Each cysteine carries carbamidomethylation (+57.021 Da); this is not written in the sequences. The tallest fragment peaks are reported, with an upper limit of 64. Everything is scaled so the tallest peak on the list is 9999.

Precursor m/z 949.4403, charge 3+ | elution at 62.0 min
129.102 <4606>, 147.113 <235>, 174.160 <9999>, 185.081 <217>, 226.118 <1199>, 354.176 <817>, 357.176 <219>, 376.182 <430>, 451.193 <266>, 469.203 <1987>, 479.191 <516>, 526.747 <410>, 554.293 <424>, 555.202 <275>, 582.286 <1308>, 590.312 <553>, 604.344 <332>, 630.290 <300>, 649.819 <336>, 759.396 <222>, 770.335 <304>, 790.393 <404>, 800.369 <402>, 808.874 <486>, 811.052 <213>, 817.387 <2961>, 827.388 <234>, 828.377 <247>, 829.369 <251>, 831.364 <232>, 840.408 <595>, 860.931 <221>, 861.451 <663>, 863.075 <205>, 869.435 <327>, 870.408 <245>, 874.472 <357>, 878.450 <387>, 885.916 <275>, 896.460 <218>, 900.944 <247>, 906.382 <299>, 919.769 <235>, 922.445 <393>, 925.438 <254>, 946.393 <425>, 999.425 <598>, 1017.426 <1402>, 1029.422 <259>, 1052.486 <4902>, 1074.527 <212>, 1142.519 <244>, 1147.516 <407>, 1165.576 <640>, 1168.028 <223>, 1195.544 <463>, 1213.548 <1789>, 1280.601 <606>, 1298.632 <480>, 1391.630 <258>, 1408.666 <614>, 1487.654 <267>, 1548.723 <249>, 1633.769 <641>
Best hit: AIMGAGEGGSDAPVPQQDIPDSYTLNDK (probable)
PTMs: none; Share of listed intensity explained: 55%; Bonds covered: 13 of 27; Protein's organism: Candida albicans; Precursor neutral mass: 2845.299 Da; Order not fixed by the main ion series: A1-E7, G8-S10, P13-V14, P15-Q16, P20-D21, S22-Y23, T24-L25, N26-D27
Ions assigned:
| m/z | ion |
|---|---|
| 147.11 | y1 |
| 376.18 | y3 |
| 590.31 | y5 |
| 840.41 | y7 |
| 1052.49 | y9 |
| 526.75 | y9 2+ |
| 1165.58 | y10 |
| 1280.60 | y11 |
| 1408.67 | y12 |
| 1633.77 | y14 |
| 817.39 | y14 2+ |
| 630.29 | b7 |
| 831.36 | b10 |
| 946.39 | b11 |
| 1017.43 | b12 |
| 1213.55 | b14 |
| 129.10 | y1-H2O |
| 1391.63 | y12-NH3 |
| 808.87 | y14-NH3 2+ |
| 999.43 | b12-H2O |
| 1195.54 | b14-H2O |
| 354.18 | internal PQQ |
| 357.18 | internal QDI |
| 469.20 | internal PQQD |
| 582.29 | internal PQQDI |

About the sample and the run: This sample is of Candida albicans origin. Biofilm EVs (20 µg protein) lysed in SDS with sonication, TCA precipitated, SP3 bead cleanup, DTT/IAA, Trypsin/Lys-C digestion; nanoLC (PepMap C18) coupled to Q Exactive, data-dependent MS/MS, Mascot search against Swiss-Prot Fungi. Sample conditions: strain: SC5314; material: biofilm-derived extracellular vesicles; medium: RPMI 1640 with HEPES; time: 48 h biofilm growth. Proteins were digested with trypsin. The instrument in this experiment was Q Exactive HF.